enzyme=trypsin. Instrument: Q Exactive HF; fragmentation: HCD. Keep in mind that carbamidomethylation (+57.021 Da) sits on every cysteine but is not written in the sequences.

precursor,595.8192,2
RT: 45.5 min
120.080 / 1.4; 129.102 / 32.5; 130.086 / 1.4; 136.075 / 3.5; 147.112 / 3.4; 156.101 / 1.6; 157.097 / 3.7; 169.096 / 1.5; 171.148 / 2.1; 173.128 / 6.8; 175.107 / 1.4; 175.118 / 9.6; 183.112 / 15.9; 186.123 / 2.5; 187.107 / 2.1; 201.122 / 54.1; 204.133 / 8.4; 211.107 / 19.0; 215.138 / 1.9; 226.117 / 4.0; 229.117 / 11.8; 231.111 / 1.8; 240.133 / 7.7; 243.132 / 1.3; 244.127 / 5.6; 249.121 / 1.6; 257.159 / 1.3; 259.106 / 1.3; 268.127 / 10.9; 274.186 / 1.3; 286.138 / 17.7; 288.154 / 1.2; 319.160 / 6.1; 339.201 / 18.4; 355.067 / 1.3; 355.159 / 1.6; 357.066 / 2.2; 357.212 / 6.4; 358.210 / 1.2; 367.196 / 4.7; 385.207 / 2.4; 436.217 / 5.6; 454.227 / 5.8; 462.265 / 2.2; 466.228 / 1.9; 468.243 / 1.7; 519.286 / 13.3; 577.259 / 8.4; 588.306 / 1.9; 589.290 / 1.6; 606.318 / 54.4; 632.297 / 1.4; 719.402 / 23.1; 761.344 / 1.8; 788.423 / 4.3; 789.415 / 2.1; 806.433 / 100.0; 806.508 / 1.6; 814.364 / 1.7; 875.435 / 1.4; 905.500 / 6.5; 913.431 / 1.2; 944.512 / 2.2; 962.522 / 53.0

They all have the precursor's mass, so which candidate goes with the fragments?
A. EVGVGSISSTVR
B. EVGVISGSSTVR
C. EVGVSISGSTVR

Which one? C, EVGVSISGSTVR. The b and y ion matches total 9 for A, 10 for B and 12 for C.

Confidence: 99%
Fragment annotation: 806.433 y8; 606.318 y6; 201.122 a2; 962.522 y10; 129.102 internal VG-CO; 719.402 y7; 211.107 b2-H2O; 286.138 b3; 519.286 y5; 229.117 b2; 268.127 b3-H2O; 175.118 y1; 905.500 y9; 357.212 a4; 454.227 b5-H2O; 244.127 internal GVS; 367.196 b4-H2O; 788.423 y8-H2O; 226.117 internal GVS-H2O; 157.097 internal VG; 385.207 b4; 944.512 y10-H2O; 462.265 y4; 187.107 internal VS; 588.306 y6-H2O; 589.290 y6-NH3; 169.096 internal VS-H2O; 257.159 y2-NH3; 274.186 y2; 358.210 y3-NH3; 288.154 internal SIS